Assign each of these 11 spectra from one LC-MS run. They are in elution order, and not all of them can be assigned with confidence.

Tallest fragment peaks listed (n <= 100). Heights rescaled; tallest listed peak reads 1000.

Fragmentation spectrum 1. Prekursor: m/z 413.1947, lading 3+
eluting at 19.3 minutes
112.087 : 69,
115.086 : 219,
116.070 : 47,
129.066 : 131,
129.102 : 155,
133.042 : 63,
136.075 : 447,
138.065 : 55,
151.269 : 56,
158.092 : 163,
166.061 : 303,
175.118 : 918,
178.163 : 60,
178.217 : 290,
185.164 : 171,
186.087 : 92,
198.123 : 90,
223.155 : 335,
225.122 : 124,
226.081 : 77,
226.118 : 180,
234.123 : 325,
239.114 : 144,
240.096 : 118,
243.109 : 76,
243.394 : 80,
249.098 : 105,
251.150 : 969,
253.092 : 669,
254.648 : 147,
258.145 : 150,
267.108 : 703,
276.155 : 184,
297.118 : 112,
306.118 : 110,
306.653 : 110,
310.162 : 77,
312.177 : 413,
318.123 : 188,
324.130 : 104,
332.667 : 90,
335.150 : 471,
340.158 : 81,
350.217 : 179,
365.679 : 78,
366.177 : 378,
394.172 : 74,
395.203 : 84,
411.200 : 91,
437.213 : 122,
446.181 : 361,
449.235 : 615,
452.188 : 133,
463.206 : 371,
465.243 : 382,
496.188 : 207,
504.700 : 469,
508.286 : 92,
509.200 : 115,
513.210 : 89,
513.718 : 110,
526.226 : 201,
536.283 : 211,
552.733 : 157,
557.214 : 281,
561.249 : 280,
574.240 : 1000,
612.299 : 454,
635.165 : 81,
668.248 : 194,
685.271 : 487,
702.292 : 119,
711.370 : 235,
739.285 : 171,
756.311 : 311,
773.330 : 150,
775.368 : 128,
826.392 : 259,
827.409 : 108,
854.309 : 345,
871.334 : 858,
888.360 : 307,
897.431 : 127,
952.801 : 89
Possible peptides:
1) VLHDAQQ[Ammonia-loss]QC[Carbamidomethyl]R (prob. 70%)
Annotation: 574.24 = y4 | 175.12 = y1 | 871.33 = y7-NH3 | 685.27 = y5-NH3 | 335.15 = y2 | 504.70 = y8-NH3(2+) | 465.24 = b4 | 366.18 = LHD internal | 463.21 = y3 | 446.18 = y3-NH3 | 756.31 = y6-NH3 | 888.36 = y7 | 557.21 = y4-NH3 | 561.25 = y9-NH3(2+) | 536.28 = b5 | 318.12 = y2-NH3 | 350.22 = b3 | 185.16 = a2 | 158.09 = y1-NH3 | 773.33 = y6 | 452.19 = HDAQ internal | 775.37 = b7 | 437.21 = LHDA internal | 702.29 = y5 | 324.13 = HDA internal | 508.29 = a5 | 513.21 = y8(2+) | 112.09 = imm(R-NH3) | 133.04 = imm(C(cam))

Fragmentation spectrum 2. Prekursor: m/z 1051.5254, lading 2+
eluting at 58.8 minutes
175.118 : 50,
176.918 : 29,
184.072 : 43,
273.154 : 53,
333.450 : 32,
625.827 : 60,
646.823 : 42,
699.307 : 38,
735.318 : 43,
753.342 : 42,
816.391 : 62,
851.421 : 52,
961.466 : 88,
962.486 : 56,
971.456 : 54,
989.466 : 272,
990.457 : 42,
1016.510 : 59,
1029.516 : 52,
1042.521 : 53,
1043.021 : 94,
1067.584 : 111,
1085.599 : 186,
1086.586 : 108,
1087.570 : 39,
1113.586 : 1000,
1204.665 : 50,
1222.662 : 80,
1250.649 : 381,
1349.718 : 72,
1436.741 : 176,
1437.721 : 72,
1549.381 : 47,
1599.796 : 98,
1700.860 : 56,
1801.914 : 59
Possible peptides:
1) GSGVTTYSVHPGTVQS[Formyl]ELVR (prob. 25%)
2) GSGVTTYSVHPGT[Formyl]VQSELVR (prob. 10%)
Same sequence; the site is what is uncertain.
Annotation (best match): 1113.59 = y10 | 1250.65 = y11 | 989.47 = b10 | 1436.74 = y13 | 1599.80 = y14 | 1043.02 = prec-NH3(2+) | 961.47 = a10 | 1349.72 = y12 | 625.83 = y11(2+) | 1801.91 = y16 | 1700.86 = y15 | 971.46 = b10-H2O | 1042.52 = prec-H2O(2+) | 175.12 = y1 | 184.07 = b3-H2O | 753.34 = b8

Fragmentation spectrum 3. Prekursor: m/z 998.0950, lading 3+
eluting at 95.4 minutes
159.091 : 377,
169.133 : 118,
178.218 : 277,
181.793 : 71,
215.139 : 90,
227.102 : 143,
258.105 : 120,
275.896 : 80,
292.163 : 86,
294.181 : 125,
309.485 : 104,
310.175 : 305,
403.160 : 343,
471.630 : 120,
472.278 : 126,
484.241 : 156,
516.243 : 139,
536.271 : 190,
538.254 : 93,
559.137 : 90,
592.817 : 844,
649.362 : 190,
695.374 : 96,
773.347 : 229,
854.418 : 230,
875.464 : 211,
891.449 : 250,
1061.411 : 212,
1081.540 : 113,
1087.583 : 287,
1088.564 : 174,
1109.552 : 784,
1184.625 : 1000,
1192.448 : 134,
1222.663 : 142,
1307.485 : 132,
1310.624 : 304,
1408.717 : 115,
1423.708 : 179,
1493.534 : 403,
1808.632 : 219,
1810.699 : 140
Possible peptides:
1) KPEDW[Dioxidation]DEEMDGEWEPPVIQNPEYK (prob. 35%)
Annotation: 1184.63 = y10 | 592.82 = y10(2+) | 1493.53 = b12 | 159.09 = imm(W) | 310.18 = y2 | 1087.58 = y9 | 891.45 = y7 | 1808.63 = b14 | 1061.41 = b8 | 536.27 = y4 | 649.36 = PPVIQN internal | 227.10 = b4-NH3(2+) | 1192.45 = b9 | 1307.49 = b10 | 294.18 = PPV internal | 292.16 = y2-H2O

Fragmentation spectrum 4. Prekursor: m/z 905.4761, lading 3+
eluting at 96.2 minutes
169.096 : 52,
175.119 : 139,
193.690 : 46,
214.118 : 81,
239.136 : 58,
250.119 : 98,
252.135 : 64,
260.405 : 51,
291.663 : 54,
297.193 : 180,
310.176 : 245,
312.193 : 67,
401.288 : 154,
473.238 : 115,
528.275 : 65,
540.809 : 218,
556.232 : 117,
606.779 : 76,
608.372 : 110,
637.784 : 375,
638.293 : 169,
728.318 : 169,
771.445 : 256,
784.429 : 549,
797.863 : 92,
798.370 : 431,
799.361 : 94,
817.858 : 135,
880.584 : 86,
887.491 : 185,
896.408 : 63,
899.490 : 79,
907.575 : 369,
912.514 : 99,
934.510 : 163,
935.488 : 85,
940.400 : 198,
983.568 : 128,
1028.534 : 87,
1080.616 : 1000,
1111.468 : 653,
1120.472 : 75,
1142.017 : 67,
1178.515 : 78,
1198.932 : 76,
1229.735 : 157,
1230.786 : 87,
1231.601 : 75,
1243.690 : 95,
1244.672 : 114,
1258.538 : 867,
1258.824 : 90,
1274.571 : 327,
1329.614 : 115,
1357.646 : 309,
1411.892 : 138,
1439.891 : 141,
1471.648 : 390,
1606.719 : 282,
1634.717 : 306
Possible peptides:
1) RLGLLGSPLPPGAPLPGPGSGSGSAC[Carbamidomethyl]GQR via the M+1 peak (prob. 60%)
Annotation: 798.37 = y18-NH3(2+) | 637.78 = y14(2+) | 907.58 = b9 | 1274.57 = y14 | 297.19 = b6-NH3(2+) | 1229.74 = b13 | 1439.89 = b15 | 175.12 = y1 | 1411.89 = a15 | 797.86 = y18-H2O(2+) | 1120.47 = y12 | 252.14 = PPG internal

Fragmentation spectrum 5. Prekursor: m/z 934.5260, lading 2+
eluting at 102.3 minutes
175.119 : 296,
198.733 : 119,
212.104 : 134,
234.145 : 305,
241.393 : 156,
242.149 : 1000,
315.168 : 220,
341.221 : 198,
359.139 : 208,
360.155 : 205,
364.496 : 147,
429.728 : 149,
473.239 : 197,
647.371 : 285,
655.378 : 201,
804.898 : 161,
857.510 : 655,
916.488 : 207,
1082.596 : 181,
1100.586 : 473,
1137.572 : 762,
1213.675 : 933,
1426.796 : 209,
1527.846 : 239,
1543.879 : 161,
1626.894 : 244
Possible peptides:
1) LQVTNVLS[Formyl]QPLTQATVK (prob. 40%)
Annotation: 242.15 = b2 | 1213.68 = y11 | 857.51 = y8 | 1100.59 = y10 | 647.37 = y6 | 1626.89 = y15 | 1527.85 = y14 | 315.17 = VTN internal | 1426.80 = y13 | 655.38 = b6 | 341.22 = b3 | 1082.60 = y10-H2O

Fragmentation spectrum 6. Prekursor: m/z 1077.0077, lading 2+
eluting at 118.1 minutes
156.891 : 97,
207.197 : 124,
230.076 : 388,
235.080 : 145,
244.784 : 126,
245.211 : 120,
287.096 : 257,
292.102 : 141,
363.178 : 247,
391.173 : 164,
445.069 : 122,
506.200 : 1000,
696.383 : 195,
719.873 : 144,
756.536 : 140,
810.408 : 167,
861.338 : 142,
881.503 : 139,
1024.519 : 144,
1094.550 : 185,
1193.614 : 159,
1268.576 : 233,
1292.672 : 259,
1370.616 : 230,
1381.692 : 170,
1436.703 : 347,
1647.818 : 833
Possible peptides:
1) HN[Ammonia-loss]GVDPEEVVEQYGIDTIR (prob. 40%)
Annotation: 506.20 = b5 | 1647.82 = y14 | 1292.67 = y11 | 363.18 = a4 | 1094.55 = y9 | 391.17 = b4 | 1193.61 = y10 | 235.08 = b2 | 861.34 = b8 | 292.10 = b3

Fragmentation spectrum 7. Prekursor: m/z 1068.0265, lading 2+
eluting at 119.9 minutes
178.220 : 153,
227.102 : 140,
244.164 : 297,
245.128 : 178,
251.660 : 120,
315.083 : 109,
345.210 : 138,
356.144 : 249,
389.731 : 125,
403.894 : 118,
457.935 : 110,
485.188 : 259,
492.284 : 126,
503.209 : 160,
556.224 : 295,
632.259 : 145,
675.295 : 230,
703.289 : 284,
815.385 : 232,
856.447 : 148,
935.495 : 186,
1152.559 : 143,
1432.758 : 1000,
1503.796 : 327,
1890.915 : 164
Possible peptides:
1) FPEEEAPSTVLSQN[Deamidated]LFTPK (prob. 65%)
2) FPEEEAPSTVLSQ[Deamidated]NLFTPK (prob. 20%)
Same sequence; the site is what is uncertain.
Annotation (best match): 1432.76 = y13 | 1503.80 = y14 | 244.16 = y2 | 556.22 = PEEEA internal | 703.29 = b6 | 485.19 = PEEE internal | 356.14 = PEE internal | 675.30 = a6 | 245.13 = b2 | 1890.92 = y17 | 503.21 = b4 | 632.26 = b5 | 227.10 = PE internal | 345.21 = y3 | 492.28 = y4

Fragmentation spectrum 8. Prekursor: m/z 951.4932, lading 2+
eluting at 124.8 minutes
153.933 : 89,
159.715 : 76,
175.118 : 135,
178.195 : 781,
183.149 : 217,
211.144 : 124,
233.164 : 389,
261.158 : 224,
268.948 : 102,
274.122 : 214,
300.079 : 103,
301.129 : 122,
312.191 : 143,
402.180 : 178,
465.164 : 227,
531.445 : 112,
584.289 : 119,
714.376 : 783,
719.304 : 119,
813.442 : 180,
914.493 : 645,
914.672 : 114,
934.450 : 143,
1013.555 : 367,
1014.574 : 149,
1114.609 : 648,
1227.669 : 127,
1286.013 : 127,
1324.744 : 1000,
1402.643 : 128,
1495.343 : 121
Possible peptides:
1) LFDSDPITVTVPVEVS[Formyl]R (prob. 85%)
Calculated monoisotopic mass: 1900.9782 Da; Precursor mass error: -3.3 ppm; Residues the ladder does not order: L1-F2, D3-D5, P6-I7, P12-S16
Annotation: 1324.74 = y12 | 714.38 = y6 | 1114.61 = y10 | 914.49 = y8 | 233.16 = a2 | 1013.56 = y9 | 261.16 = b2 | 183.15 = PI-CO internal | 813.44 = y7 | 312.19 = PIT internal | 175.12 = y1 | 211.14 = PI internal

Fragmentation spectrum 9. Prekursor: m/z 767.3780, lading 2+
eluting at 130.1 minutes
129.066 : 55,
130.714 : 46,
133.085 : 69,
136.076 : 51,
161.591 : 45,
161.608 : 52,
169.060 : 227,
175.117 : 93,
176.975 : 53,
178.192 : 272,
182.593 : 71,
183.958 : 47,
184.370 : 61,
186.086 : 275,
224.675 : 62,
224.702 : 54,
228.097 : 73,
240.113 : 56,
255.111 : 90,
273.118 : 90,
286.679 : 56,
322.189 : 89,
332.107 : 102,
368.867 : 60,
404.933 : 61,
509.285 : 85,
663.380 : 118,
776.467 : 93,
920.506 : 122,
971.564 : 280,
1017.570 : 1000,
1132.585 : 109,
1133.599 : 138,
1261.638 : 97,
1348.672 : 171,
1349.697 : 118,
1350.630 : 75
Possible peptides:
1) GQSEDPGSLLS[Formyl]LFR (prob. 85%)
Calculated monoisotopic mass: 1532.7471 Da; Precursor mass error: -3.7 ppm; Residues the ladder does not order: G1-Q2, G7-S8, L10-L12
Annotation: 1017.57 = y9 | 186.09 = b2 | 169.06 = b2-NH3 | 1348.67 = y12 | 920.51 = y8 | 663.38 = y5 | 1132.59 = y10 | 332.11 = SED internal | 1261.64 = y11 | 776.47 = y6 | 175.12 = y1 | 255.11 = b3-H2O | 273.12 = b3 | 322.19 = y2 | 509.29 = y9(2+)

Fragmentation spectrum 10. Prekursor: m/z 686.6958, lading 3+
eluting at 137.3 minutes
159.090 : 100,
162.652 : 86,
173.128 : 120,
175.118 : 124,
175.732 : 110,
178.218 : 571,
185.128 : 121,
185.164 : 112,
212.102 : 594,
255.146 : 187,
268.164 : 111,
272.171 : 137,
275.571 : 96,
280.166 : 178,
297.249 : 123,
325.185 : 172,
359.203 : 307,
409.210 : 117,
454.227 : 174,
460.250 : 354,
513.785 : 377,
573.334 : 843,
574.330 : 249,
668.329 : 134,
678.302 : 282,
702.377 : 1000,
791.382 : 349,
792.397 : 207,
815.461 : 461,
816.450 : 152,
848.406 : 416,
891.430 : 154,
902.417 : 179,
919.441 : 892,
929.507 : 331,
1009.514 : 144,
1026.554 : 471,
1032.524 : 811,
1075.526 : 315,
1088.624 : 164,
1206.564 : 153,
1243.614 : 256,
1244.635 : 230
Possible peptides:
1) C[Pyro-carbamidomethyl]AVLNHLGALPNIELTSPR (prob. 70%)
Annotation: 702.38 = y6 | 919.44 = b9 | 573.33 = y5 | 1032.52 = b10 | 212.10 = PN internal | 1026.55 = y9 | 815.46 = y7 | 848.41 = b8 | 513.79 = y9(2+) | 460.25 = y4 | 791.38 = b7 | 929.51 = y8 | 359.20 = y3 | 678.30 = b6 | 1243.61 = b12 | 255.15 = y2-NH3 | 902.42 = b9-NH3 | 454.23 = PNIE internal | 325.19 = LPN internal | 816.45 = y15(2+) | 272.17 = y2 | 175.12 = y1 | 185.13 = AL internal

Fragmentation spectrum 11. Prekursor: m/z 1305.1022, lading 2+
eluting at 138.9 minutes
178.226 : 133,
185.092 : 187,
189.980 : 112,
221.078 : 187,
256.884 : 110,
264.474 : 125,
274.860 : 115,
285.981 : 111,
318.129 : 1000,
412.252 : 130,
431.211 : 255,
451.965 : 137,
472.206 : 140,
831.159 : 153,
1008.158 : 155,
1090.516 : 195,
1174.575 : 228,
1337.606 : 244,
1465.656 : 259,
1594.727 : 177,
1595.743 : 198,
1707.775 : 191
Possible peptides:
1) VFVHGDDLSGFYQEIDENILPSD (prob. 90%)
Calculated monoisotopic mass: 2608.1969 Da; Precursor mass error: -2.7 ppm; Residues the ladder does not order: V1-F11, D16-I19, S22-D23
Annotation: 318.13 = y3 | 1465.66 = b13 | 431.21 = y4 | 1337.61 = b12 | 1174.58 = b11 | 1595.74 = b14 M+1 | 1707.78 = b15 | 185.09 = PS internal | 221.08 = y2 | 1594.73 = b14

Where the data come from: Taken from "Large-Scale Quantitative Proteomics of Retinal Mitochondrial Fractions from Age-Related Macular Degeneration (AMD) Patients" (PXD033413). Species: Homo sapiens. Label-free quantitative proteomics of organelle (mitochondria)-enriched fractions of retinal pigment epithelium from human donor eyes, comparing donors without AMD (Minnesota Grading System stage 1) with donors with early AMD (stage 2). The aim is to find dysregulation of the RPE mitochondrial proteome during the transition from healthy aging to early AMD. Experimental condition: material: retinal pigment epithelium, organelle-enriched fraction; clinical group: early AMD (Minnesota Grading System stage 2). Proteolysis: trypsin. For these measurements the instrument was Orbitrap Fusion Lumos.